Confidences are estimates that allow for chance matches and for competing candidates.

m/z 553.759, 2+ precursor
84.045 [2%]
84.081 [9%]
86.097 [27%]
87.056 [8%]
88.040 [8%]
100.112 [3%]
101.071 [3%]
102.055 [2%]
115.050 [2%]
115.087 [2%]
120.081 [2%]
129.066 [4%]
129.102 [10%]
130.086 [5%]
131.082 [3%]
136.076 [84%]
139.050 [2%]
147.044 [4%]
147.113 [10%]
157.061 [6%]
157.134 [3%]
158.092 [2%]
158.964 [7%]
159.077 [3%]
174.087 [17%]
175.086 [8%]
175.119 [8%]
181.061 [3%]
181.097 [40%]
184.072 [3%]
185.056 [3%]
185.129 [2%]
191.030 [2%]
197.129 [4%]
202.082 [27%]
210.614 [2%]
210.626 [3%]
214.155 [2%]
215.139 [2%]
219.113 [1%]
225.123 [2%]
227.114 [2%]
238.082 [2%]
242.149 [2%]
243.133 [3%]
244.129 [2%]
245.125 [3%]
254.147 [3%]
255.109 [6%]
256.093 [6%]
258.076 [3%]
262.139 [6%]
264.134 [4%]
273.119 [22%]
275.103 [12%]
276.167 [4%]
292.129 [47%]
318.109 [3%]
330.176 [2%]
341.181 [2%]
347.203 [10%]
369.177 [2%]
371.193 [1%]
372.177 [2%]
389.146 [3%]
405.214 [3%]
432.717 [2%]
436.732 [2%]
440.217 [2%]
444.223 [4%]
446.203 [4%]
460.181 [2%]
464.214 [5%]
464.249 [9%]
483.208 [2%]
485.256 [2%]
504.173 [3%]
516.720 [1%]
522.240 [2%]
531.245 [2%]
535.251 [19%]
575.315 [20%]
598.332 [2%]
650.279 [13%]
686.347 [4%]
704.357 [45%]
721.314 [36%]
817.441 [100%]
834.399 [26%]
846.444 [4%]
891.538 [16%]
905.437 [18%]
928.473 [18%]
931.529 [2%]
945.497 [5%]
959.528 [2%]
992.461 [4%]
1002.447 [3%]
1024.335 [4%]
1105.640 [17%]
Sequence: NSALADAW(ox)DK [0.90]
Modified residues: oxidation on W8
Calculated mass: 1105.5040 Da
From protein: Water stress and hypersensitive response domain-containing protein (NVIE_027880, A0A060HPK0)
Residues: 138-147
Protein's organism: Nitrososphaera viennensis
Neutral mass: 1105.503 Da
Order not fixed by the main ion series: none
Labelled peaks: {"y1": 147.113, "y2": 262.139, "y3": 464.214, "y4": 535.251, "y5": 650.279, "y6": 721.314, "y7": 834.399, "y8": 905.437, "y9": 992.461, "b2": 202.082, "b3": 273.119, "y1-H2O": 129.102, "y1-NH3": 130.086, "y2-H2O": 244.129, "y3-H2O": 446.203, "b2-H2O": 184.072, "b2-NH3": 185.056, "b3-H2O": 255.109, "b3-NH3": 256.093, "b4-NH3": 369.177, "b5-NH3": 440.217, "a1": 87.056, "a2": 174.087, "a3": 245.125, "ALAD internal": 371.193, "DAW(ox) internal": 389.146, "ADAW(ox) internal": 460.181, "DAW(ox)D internal": 504.173, "immonium K-NH3": 84.081, "immonium L/I": 86.097, "immonium D": 88.040}

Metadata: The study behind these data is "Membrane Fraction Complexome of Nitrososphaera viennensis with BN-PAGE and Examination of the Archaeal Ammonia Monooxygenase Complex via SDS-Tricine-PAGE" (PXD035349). The sample material stems from Nitrososphaera viennensis EN76. Digested with trypsin. Spectrometer: Q Exactive HF. The software merged each recognised isotope cluster into one peak at charge 1.